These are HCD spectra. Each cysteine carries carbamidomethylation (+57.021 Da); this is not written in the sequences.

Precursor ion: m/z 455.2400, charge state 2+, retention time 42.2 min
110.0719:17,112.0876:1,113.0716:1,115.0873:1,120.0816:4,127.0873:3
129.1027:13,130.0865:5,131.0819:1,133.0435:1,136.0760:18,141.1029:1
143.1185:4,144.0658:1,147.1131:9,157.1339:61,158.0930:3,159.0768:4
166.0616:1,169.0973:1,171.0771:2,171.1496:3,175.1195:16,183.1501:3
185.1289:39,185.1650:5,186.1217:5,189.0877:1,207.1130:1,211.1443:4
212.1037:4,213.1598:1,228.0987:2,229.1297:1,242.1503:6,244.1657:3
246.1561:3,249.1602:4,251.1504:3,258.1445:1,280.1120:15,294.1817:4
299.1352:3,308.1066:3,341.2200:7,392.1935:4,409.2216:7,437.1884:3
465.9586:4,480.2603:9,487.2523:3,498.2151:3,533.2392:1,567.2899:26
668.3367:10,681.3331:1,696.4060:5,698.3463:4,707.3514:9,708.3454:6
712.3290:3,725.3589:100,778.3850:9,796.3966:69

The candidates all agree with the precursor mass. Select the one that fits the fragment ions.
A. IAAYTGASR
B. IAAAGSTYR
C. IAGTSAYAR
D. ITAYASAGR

Option C.

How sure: 0.90
Ion assignments: 112.0876 = R-NH3 immonium, 131.0819 = internal-GT-CO, 136.0760 = Y immonium, 157.1339 = a2, 158.0930 = y1-NH3, 159.0768 = internal-GT, 171.0771 = internal-TS-H2O, 175.1195 = y1, 185.1289 = b2, 189.0877 = internal-TS, 229.1297 = y2-NH3, 242.1503 = b3, 246.1561 = y2, 392.1935 = y3-NH3, 409.2216 = y3, 480.2603 = y4, 567.2899 = y5, 668.3367 = y6, 707.3514 = y7-H2O, 725.3589 = y7, 778.3850 = y8-H2O, 796.3966 = y8